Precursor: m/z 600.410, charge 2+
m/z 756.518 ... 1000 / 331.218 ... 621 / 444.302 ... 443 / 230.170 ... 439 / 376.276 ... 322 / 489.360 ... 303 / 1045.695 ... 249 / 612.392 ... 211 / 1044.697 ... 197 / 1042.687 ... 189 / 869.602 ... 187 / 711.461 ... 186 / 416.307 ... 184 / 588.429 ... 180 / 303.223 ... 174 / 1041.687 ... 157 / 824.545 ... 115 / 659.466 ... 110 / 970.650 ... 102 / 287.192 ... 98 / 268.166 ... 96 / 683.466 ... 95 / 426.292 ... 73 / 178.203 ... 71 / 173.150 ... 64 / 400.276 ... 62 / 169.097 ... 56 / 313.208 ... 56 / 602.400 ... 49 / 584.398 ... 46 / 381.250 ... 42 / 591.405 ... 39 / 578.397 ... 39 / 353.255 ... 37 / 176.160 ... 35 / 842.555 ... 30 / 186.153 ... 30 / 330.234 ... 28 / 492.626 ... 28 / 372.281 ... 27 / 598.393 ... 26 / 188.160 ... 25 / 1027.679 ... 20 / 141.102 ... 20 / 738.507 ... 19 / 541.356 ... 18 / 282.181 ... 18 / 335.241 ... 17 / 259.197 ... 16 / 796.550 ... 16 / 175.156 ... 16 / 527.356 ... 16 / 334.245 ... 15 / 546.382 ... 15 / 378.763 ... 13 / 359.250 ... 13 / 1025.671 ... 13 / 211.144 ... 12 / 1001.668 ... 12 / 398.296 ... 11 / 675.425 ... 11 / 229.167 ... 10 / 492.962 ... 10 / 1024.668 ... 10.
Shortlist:
#1 (tmt)-TLPAVLK(tmt) (0.99)
Modifications: a TMT 6/10/11-plex tag on the N-terminus and a TMT 6/10/11-plex tag on K7; Elemental formula: C51[13C]8H104N10[15N]2O13; Calculated monoisotopic mass: 1198.8055 Da
Peak identities: y5 = 756.518, b1 = 331.218, b2 = 444.302, intact tag = 230.170, y1 = 376.276, y2 = 489.360, b4 = 612.392, y6 = 869.602, b5 = 711.461, a2 = 416.307, y3 = 588.429, a1 = 303.223, b6 = 824.545, y4 = 659.466, int(PAV) = 268.166, a5 = 683.466, b2-18 = 426.292, int(PA) = 169.097, a4 = 584.398, int(LPAV) = 381.250, parent-18(2+) = 591.405, y4(2+) = 330.234, int(PA-28) = 141.102, b3 = 541.356, int(LPA) = 282.181, a6 = 796.550, y5(2+) = 378.763, y1-17 = 359.250, int(LP) = 211.144

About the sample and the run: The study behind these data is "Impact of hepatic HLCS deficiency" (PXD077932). Sample species: Mus musculus. Sample details: run type: fraction series; material: liver; genotype: Hlcs floxed; time: 24 h fasted; tmt mix: eGFP-injected control and iCre-injected Hlcs liver knockout; fraction: 12. Cleavage enzyme: trypsin. The instrument in this experiment was Orbitrap Fusion Lumos; ions were fragmented by HCD.